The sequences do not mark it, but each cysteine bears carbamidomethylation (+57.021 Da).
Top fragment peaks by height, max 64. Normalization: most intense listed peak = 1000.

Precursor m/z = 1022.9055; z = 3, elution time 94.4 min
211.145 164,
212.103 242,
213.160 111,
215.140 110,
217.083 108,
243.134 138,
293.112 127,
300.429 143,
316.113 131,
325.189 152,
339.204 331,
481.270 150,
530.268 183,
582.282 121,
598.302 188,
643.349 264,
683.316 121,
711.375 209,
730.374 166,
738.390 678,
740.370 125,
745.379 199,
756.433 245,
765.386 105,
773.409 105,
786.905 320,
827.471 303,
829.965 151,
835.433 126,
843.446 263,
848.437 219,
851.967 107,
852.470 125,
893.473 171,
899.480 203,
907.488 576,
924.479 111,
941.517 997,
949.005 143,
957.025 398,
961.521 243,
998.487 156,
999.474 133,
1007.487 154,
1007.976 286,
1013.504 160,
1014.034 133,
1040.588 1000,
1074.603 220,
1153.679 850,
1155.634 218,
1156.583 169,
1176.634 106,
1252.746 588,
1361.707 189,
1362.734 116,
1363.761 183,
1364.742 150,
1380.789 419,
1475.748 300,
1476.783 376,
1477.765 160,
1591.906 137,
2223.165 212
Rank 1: HAFEIIHLLTGENPLQVLVNAIINSGPR isolated at M+1
Match confidence: very likely, 90%
Lower-ranked matches: -
Bonds covered: 17 of 27
Neutral mass: 3065.695 Da (M+1 peak)
Order taken from the database: H1-I5, T10-E12, N24-R28
Assigned peaks: y5 (530.27) | y6 (643.35) | y7 (756.43) | y8 (827.47) | y9 (941.52) | y10 (1040.59) | y11 (1153.68) | y12 (1252.75) | y13 (1380.79) | b5 (598.30) | b6 (711.38) | b7 (848.44) | b8 (961.52) | b8^2 (481.27) | b9 (1074.60) | b12 (1361.71) | b13 (1475.75) | b13^2 (738.39) | b14^2 (786.91) | b15^2 (843.45) | b16^2 (907.49) | b17^2 (957.03) | b21^2 (1155.63) | y9-NH3 (924.48) | y13-NH3 (1363.76) | PL internal (211.15) | NP internal (212.10) | VL internal (213.16) | LT internal (215.14) | EI internal (243.13) | NPL internal (325.19) | PLQ internal (339.20)

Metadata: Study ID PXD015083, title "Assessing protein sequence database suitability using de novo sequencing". The sample: organism: Leucoraja erinacea (little skate); material: ampullae of Lorenzini hydrogel; extract: tryptic digest, MCX solid phase extraction. The proteins were cleaved with trypsin. Precursor fragmentation: HCD.